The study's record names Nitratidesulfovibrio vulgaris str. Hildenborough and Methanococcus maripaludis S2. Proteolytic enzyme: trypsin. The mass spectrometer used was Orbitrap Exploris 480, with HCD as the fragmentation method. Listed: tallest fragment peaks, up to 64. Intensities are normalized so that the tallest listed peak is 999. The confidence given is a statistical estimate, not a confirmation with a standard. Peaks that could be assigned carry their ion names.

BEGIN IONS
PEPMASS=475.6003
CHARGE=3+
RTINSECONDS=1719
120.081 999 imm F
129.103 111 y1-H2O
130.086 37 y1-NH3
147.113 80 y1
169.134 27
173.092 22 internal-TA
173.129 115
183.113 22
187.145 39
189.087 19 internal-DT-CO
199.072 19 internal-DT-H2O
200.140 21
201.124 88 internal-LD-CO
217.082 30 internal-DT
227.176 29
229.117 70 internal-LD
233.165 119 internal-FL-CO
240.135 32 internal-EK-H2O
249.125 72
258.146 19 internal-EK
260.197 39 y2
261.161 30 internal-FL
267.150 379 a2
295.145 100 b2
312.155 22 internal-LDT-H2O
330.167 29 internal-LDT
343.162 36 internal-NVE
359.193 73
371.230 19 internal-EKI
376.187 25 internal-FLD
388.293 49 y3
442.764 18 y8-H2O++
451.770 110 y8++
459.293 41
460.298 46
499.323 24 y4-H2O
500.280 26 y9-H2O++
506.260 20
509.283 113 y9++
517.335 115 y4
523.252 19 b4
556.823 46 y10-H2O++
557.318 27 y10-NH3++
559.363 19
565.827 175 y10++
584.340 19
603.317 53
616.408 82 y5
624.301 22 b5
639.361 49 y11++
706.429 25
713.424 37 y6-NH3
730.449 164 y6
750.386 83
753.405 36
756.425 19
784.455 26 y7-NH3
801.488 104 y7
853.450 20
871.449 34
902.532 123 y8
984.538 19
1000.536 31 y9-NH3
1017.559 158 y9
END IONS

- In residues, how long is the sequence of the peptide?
  12 residues in total.

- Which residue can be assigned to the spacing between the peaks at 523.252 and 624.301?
  The match is threonine (T): gap 101.049, residue mass 101.048.

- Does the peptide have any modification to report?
  No modification to report.

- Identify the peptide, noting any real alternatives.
  1. FFLDTANVEKIK | firm

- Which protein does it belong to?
  Probable transaldolase (tal, Q6LXP1, Methanococcus maripaludis), residues 3 to 14.

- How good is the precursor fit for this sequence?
  The theoretical value, m/z 475.5976, yields a relative error of +5.6 ppm.